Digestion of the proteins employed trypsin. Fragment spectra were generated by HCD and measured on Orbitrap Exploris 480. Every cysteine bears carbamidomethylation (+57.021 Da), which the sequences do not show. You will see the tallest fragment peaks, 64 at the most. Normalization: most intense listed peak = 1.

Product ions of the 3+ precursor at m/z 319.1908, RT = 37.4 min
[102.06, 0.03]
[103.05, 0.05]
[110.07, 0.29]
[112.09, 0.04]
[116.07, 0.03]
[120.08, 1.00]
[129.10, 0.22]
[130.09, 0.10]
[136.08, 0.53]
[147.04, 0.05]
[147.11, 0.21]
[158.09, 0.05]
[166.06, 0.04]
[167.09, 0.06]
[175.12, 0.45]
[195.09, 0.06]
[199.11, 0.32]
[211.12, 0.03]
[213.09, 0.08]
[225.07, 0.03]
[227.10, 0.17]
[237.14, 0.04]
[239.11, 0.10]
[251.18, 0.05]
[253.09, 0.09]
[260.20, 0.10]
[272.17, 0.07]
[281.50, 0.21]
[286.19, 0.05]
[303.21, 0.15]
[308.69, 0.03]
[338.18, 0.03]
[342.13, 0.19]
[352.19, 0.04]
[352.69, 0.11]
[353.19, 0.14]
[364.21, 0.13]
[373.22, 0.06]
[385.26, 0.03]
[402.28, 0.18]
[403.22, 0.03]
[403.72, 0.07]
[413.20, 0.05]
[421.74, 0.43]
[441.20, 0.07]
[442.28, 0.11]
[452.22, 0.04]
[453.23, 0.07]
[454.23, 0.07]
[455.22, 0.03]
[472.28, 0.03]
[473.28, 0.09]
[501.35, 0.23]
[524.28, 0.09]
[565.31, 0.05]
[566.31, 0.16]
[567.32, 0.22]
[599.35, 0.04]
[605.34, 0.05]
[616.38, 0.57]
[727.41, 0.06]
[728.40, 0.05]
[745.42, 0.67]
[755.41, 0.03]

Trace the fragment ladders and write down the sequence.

Precursor m/z = 319.1908, charge = 3+, neutral mass = 954.551 Da.

y series, C-terminal residue first, counted from water plus a proton (19.018):
y1 175.12: +156.10 = R
y2 303.21: +128.09 = K
y3 402.28: +99.07 = V
y4 501.35: +99.07 = V
y5 616.38: +115.03 = D
y6 745.42: +129.04 = E
Going from the last y ion to the whole peptide (MH+): 210.14 = a gap consistent with L/I + P

Sequence with mass gaps: <210.14>EDVVKR.

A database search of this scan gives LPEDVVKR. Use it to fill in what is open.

LP accounts for the 210.14 gap (calc. 210.137).
Calculated mass 954.550 Da; observed 954.551 Da.

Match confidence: 99%
Fragment matches:
imm E: 102.06
imm R-NH3: 112.09
y1-NH3: 158.09
y1: 175.12
y4^2+: 251.18
y7^3+: 281.50
y2-NH3: 286.19
y2: 303.21
y5^2+: 308.69
int(PED): 342.13
y6-H2O^2+: 364.21
y6^2+: 373.22
y3-NH3: 385.26
y3: 402.28
y7^2+: 421.74
int(PEDV): 441.20
y4: 501.35
y5-NH3: 599.35
y5: 616.38
y6-H2O: 727.41
y6-NH3: 728.40
y6: 745.42